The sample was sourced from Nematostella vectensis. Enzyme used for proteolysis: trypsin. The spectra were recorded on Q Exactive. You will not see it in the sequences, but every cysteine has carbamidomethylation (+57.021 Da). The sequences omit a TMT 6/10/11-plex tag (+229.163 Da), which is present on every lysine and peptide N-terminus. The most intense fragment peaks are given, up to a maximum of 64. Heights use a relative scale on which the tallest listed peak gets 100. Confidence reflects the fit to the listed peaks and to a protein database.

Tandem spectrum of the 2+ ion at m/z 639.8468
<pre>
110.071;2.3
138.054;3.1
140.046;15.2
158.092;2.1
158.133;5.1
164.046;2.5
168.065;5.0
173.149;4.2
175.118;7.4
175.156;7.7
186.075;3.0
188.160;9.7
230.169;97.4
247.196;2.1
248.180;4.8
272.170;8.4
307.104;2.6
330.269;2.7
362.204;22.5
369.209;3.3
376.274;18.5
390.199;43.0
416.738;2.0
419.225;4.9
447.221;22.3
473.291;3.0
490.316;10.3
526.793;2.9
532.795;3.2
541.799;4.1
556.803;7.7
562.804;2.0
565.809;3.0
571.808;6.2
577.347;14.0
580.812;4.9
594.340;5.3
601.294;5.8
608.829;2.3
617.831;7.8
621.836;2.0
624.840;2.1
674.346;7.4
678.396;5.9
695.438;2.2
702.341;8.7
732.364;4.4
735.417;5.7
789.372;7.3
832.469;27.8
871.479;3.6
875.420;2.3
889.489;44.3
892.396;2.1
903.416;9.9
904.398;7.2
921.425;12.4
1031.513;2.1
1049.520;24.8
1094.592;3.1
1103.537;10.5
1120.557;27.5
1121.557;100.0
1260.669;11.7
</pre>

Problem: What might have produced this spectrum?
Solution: CGPGTSNK (confident, 99%)

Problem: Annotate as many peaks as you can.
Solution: y1 +K = 376.274; y2 +N = 490.316; y3 +S = 577.347; y4 +T = 678.396; y5 +G = 735.417; y6 +P = 832.469; y6^2+ = 416.738; y7 +G = 889.489; b1 +C = 390.199; b2 +G = 447.221; b4 +PG = 601.294; b5 +T = 702.341; b6 +S = 789.372; b7 +N = 903.416; y2-NH3 = 473.291; y7-H2O = 871.479; a1 = 362.204; a2 = 419.225; a5 = 674.346; a7 = 875.420; whole tag = 230.169

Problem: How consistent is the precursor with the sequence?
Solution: Expected m/z 639.8475; deviation -1.0 ppm.

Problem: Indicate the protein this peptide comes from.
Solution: Tyrosine-protein kinase ephrin type A/B receptor-like domain-containing protein (NEMVEDRAFT_v1g215021, A7SNM9), residues 61 to 68.